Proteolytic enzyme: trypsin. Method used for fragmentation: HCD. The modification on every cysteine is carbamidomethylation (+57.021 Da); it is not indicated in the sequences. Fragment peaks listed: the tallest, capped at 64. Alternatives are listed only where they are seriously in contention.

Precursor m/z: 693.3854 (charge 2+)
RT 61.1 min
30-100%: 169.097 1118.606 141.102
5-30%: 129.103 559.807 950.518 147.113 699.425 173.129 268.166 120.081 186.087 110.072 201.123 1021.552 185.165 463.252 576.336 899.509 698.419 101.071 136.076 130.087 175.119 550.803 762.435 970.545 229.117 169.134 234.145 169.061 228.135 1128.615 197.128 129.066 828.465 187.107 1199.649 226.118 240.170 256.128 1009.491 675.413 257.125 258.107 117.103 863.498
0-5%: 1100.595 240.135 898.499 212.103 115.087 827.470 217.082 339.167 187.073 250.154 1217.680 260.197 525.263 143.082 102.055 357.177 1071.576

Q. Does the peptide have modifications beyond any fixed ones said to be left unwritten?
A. Nope.

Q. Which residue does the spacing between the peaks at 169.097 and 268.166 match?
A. gap=99.069; residue=valine (V); residue mass=99.068

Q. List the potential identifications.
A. APVPASTSVLGTASK
Match confidence: 0.99

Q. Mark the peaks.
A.
129.103,y(1)-H2O
130.087,y(1)-NH3
141.102,a(2)
147.113,y(1)
169.097,b(2)
169.134,int. PV-CO
187.107,int. SV
197.128,int. PV
234.145,y(2)
240.170,a(3)
250.154,b(3)-H2O
256.128,int. PAS
268.166,b(3)
357.177,int. PAST
463.252,y(5)
550.803,y(12)-H2O(2+)
559.807,y(12)(2+)
576.336,y(6)
762.435,y(8)
950.518,y(10)
1021.552,y(11)
1100.595,y(12)-H2O
1118.606,y(12)
1217.680,y(13)

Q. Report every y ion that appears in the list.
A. y1, y2, y5, y6, y8, y10, y11, y12 and y13.